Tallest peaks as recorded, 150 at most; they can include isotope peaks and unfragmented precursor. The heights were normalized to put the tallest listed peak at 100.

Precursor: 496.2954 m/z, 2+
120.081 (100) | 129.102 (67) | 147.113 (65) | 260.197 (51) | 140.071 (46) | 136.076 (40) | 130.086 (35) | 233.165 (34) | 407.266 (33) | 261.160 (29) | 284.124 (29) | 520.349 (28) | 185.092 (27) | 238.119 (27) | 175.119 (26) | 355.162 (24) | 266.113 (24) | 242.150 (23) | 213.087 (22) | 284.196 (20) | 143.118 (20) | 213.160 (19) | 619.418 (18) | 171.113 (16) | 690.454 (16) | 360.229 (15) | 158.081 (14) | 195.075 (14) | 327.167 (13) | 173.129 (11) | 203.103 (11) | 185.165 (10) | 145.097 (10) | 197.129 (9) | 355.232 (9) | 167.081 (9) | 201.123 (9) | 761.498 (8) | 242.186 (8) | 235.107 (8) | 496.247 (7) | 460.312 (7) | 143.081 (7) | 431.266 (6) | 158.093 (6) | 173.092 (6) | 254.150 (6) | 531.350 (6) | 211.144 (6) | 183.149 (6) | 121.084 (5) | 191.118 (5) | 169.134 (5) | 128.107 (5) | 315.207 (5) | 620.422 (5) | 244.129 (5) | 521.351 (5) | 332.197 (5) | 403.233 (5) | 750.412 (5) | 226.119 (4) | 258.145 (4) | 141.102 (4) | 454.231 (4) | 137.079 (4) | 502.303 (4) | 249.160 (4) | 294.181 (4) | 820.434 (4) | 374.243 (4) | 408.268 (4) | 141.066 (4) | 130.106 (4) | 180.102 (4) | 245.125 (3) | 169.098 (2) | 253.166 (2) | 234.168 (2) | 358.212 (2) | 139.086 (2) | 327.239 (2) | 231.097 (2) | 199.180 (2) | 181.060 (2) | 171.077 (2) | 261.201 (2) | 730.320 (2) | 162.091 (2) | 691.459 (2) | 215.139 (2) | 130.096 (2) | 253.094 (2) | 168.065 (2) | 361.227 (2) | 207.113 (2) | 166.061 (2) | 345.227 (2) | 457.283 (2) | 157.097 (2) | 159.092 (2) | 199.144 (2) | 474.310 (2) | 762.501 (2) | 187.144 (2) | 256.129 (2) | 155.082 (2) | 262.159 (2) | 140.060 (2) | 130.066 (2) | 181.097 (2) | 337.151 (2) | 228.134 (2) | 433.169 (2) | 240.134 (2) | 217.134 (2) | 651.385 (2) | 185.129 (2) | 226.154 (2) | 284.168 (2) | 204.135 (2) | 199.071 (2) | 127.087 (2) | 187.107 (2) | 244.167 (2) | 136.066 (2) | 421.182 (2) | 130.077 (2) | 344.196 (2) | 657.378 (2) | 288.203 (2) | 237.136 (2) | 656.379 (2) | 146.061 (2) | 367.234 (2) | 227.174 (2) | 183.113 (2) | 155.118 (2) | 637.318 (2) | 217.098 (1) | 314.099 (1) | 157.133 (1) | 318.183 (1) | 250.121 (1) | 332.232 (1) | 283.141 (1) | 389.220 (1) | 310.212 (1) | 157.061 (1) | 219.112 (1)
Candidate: ETAAVLFLK
Match confidence: firm, 99%
Close rivals: none close
Modified residues: none
Error: +1.3 ppm
Matched intensity: 48%
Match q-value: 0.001
Protein match: Lipoprotein (TDE_2076, Q73KZ1)
Residues: 354-362
Protein's organism: Treponema denticola
Residues whose order the peaks leave open: E1-T2
What each peak is:
mz,ion
120.081,F immonium
121.084,F immonium iso1
129.102,y1-H2O
130.086,y1-NH3
147.113,y1
203.103,a2
213.087,b2-H2O
226.119,int. TAA-H2O
231.097,b2
242.150,int. AAV
242.186,y2-H2O
244.129,int. TAA
260.197,y2
261.201,y2 iso1
284.124,b3-H2O
284.196,int. AVL
310.212,y5^2
355.162,b4-H2O
355.232,int. AAVL
360.229,int. VLF
374.243,int. LFL
407.266,y3
408.268,y3 iso1
431.266,int. AVLF
454.231,b5-H2O
520.349,y4
521.351,y4 iso1
619.418,y5
620.422,y5 iso1
690.454,y6
691.459,y6 iso1
761.498,y7
762.501,y7 iso1

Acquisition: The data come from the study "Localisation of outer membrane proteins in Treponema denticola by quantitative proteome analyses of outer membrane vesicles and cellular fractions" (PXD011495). The sample was taken from Treponema denticola ATCC 35405. Sample conditions: strain: ATCC 35405. Digest: trypsin. The mass spectrometer was Q Exactive.